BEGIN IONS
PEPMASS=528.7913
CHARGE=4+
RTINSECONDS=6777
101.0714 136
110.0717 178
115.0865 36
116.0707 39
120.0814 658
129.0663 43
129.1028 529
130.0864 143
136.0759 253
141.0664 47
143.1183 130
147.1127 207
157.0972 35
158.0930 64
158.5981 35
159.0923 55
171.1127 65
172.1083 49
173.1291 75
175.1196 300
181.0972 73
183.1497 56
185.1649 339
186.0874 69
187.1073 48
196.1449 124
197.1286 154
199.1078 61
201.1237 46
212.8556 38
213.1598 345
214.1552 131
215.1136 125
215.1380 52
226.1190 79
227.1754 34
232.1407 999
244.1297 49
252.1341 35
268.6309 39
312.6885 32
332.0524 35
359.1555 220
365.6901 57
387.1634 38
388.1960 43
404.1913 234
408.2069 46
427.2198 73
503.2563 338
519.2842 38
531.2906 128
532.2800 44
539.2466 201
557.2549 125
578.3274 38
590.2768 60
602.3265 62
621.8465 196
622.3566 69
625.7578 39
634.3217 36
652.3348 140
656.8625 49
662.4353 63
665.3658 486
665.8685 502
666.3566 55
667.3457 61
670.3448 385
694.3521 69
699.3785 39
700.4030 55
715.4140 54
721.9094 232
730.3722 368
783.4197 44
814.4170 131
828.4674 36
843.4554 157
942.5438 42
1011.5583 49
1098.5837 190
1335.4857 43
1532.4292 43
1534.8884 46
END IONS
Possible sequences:
* KDDPTLLSSGRVQLVVGDGR, probability 0.99
Chemical formula: C89H154N28O31; Precursor mass error: +1.2 ppm; Share of listed intensity explained: 64%; Protein match: Protein-L-isoaspartate(D-aspartate) O-methyltransferase (PCMT1, P22061); Taxon: Homo sapiens
Annotation:
- y2, 232.14
- internal VG-CO, 129.10
- y13 2+ isotope, 665.87
- y13 2+, 665.37
- b6, 670.34
- internal LV, 213.16
- internal LV-CO, 185.16
- y5, 503.26
- y1, 175.12
- y4, 404.19
- y14 2+, 721.91
- b3, 359.16
- b5-H2O, 539.25
- y12 2+, 621.85
- y8, 843.46
- internal TL-H2O, 197.13
- b6-H2O, 652.33
- immonium Q, 101.07
- b5, 557.25
- y2-NH3, 215.11
- b2-H2O, 226.12
- internal LS-CO, 173.13
- b8-NH3 2+, 427.22
- internal PT-H2O, 181.10
- internal PT-CO, 171.11
- y1-NH3, 158.09
- y6, 602.33
- internal PT, 199.11
- y7, 715.41
- internal TL, 215.14
- y13-NH3 2+, 656.86
- b2, 244.13
- internal LS, 201.12
- b7, 783.42
- internal SSGR, 388.20
- y9, 942.54
- b13 2+, 699.38
- y11 2+, 578.33
- y4-NH3, 387.16
- y5 2+, 252.13
- internal VG, 157.10
- internal LL, 227.18

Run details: Species: Homo sapiens. Conditions of this sample: material: peripheral blood mononuclear cells; treatment: inflammatory stimulation; extract: cytoplasmic protein fraction; method: Q Exactive, shotgun LC-MS/MS. Enzymatic digestion was performed using trypsin. For these spectra the fragmentation method was HCD.